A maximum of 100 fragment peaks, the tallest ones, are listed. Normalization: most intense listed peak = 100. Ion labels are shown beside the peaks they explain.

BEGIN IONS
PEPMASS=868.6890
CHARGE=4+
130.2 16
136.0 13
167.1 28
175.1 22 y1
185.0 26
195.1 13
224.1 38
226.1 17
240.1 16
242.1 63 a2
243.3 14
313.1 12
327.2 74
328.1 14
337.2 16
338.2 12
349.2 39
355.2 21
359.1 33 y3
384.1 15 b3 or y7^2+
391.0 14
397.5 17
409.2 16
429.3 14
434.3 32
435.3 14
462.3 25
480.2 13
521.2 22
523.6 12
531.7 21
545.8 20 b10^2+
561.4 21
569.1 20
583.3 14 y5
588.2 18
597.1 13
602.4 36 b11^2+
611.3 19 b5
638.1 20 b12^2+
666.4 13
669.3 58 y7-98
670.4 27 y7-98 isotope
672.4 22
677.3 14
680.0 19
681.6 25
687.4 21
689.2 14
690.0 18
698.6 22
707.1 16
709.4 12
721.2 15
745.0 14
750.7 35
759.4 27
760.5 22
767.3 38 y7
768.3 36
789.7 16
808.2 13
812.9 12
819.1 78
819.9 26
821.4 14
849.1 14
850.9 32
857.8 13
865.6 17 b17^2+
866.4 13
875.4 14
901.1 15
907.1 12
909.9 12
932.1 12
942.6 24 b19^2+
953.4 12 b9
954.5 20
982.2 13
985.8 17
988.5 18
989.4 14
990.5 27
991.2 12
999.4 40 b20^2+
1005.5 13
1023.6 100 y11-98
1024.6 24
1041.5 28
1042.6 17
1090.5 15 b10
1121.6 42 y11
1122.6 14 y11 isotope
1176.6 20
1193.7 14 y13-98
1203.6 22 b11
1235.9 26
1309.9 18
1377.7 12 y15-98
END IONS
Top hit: RLNNLSPASHLASSSPPPGLPSGLPSGLPSGS(+79.97)PSR
ID confidence: 0.90
Competing matches: n/a
PTMs: phosphorylation on S32 | Formula: C146H240N45O51P | Calculated mass: 3470.7307 Da | Mass error: -1.1 ppm | Explained intensity: 30% | Cleavages seen: 13 of 34 | Residues the ladder does not order: R1-L5, S6-S9, S13-P17, P18-G19, P21-L24, P25-L28, P29-S30, G31-S32, P33-S34

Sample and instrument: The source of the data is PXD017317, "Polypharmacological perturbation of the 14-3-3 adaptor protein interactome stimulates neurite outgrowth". The sample under study is from Rattus norvegicus. Experimental condition: material: cortical neuron lysate; time: 7 days in vitro; extract: GST-14-3-3 epsilon pull-down. Digestion enzyme: trypsin. The peptides were measured on Orbitrap Fusion. Fragment tolerance: 0.5 m/z.